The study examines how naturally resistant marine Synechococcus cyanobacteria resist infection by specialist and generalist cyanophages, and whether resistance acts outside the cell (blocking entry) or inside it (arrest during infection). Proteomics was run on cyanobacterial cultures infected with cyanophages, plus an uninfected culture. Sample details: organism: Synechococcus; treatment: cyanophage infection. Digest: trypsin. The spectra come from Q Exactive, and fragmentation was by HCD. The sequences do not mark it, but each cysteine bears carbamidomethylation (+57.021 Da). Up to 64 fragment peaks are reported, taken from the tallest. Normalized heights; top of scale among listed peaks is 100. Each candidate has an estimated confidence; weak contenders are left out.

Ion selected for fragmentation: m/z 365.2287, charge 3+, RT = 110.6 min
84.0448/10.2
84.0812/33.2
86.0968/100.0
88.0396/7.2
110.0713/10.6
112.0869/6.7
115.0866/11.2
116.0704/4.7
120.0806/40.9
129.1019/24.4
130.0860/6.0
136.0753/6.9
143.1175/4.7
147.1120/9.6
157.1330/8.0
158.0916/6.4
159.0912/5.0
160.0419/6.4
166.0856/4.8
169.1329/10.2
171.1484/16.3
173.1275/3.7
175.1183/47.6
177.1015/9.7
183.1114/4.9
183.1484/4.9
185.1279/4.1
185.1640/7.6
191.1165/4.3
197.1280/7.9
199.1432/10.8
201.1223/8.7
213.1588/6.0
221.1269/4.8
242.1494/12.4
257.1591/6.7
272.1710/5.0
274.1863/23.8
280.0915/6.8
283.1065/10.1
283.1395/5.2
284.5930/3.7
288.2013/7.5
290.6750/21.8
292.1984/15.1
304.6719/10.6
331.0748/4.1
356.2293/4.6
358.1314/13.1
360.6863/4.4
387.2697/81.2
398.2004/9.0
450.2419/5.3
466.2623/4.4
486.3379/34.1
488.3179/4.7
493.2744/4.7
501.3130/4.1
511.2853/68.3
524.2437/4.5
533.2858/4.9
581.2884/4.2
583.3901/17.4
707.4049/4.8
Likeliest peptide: DGKPLPVIVR - 99%
PTMs: none; Molecular formula: C50H88N14O13; Monoisotopic mass: 1092.6655 Da; Observed mass: 1092.664 Da
What each peak is:
84.0812  Imm-K-NH3
86.0968  Imm-L/I
88.0396  a1
112.0869  Imm-R-NH3
158.0916  y1-NH3
169.1329  internal PV-CO
175.1183  y1
185.1640  internal VI-CO
197.1280  internal PV
213.1588  internal VI
257.1591  y2-NH3
274.1863  y2
283.1395  b3-H2O
292.1984  y5²⁺
304.6719  b6²⁺
387.2697  y3
398.2004  b4
486.3379  y4
493.2744  b5-H2O
511.2853  b5
583.3901  y5
707.4049  b7